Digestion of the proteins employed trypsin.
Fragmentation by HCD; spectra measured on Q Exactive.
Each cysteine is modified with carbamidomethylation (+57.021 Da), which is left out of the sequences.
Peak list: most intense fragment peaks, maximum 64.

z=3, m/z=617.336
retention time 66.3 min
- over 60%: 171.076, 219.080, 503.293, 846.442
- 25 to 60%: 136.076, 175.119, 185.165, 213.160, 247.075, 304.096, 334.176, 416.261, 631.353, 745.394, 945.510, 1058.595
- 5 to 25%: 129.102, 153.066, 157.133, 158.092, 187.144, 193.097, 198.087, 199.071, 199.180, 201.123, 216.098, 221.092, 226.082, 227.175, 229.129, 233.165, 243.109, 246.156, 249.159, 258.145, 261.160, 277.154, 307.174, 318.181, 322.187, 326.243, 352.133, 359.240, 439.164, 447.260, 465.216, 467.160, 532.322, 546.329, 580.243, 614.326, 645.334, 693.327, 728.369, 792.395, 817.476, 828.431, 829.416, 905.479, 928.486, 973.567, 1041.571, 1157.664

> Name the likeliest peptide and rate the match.
DMGYLLVLVTNQSGIAR (prob. 0.99)

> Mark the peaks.
136.076 Y immonium | 158.092 y(1)-NH3 | 175.119 y(1) | 185.165 int. LV-CO | 193.097 int. GY-CO | 198.087 int. TN-H2O | 199.180 int. LL-CO | 201.123 int. VT | 213.160 int. LV | 216.098 int. TN | 219.080 a(2) | 221.092 int. GY | 227.175 int. LL | 229.129 y(2)-NH3 | 243.109 int. NQ | 246.156 y(2) | 247.075 b(2) | 249.159 int. YL-CO | 258.145 int. SGI | 277.154 int. YL | 304.096 b(3) | 307.174 y(6)-H2O(2+) | 326.243 int. LLV | 334.176 int. GYL | 352.133 int. MGY | 359.240 y(3) | 416.261 y(4) | 439.164 a(4) | 447.260 int. GYLL | 465.216 int. MGYL | 467.160 b(4) | 503.293 y(5) | 580.243 b(5) | 614.326 y(6)-NH3 | 631.353 y(6) | 693.327 b(6) | 728.369 y(7)-NH3 | 745.394 y(7) | 792.395 b(7) | 828.431 y(8)-H2O | 829.416 y(8)-NH3 | 846.442 y(8) | 905.479 b(8) | 928.486 y(9)-NH3 | 945.510 y(9) | 1041.571 y(10)-NH3 | 1058.595 y(10) | 1157.664 y(11)

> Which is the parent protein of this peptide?
D,D-heptose 1,7-bisphosphate phosphatase (gmhB, B6EHZ1), residues 42 to 58.

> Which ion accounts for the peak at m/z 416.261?
The peak at m/z 416.261 comes from y(4), that is, the last 4 residues (GIAR), charge 1+.

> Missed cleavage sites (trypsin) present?
It has none.

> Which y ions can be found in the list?
y1, y2, y3, y4, y5, y6, y7, y8, y9, y10 and y11.